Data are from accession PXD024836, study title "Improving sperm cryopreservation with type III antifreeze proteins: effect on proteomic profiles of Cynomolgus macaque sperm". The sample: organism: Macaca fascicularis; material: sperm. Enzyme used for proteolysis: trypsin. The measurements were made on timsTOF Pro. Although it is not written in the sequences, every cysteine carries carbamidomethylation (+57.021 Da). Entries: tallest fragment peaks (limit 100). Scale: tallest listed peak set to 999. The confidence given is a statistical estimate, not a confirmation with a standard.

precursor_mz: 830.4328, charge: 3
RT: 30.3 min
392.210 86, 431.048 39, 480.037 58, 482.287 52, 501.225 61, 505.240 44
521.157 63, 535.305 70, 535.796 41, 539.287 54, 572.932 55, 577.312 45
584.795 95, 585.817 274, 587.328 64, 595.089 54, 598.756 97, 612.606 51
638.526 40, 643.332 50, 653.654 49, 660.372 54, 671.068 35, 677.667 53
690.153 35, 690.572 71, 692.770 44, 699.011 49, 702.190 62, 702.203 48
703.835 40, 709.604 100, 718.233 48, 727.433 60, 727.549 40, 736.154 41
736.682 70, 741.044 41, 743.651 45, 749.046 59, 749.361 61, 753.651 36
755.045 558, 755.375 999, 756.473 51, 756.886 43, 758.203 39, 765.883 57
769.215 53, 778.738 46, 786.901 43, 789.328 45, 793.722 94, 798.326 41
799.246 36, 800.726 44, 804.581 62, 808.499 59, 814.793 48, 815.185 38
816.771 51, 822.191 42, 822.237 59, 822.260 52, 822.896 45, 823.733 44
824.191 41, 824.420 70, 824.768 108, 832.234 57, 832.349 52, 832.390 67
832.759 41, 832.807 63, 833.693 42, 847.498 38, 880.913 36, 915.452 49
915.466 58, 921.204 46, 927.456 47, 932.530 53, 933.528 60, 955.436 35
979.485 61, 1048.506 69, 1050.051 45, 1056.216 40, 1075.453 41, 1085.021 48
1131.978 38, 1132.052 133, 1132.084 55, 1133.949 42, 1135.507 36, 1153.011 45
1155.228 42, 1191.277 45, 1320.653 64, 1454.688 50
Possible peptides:
- LIPAHQAADLSSN(deam)THSQVLLTGSK, probability 0.85
Elemental formula: C107H177N31O37 | Calculated monoisotopic mass: 2488.2922 Da | Explained intensity: 39% | Bonds covered: 10 of 23
Peak assignments: 392.210: y4, 535.305: y10^2+, 577.312: y11-NH3^2+, 585.817: y11^2+, 643.332: y12^2+, 660.372: b6, 755.045: y22^3+, 755.375: y22^3+ 13C, 786.901: y15^2+, 822.896: b16^2+, 824.420: precursor-H2O^3+, 824.768: precursor-NH3^3+, 915.466: y18^2+, 927.456: b18-H2O^2+, 932.530: y9, 933.528: y9 13C, 979.485: y19^2+, 1132.084: y22^2+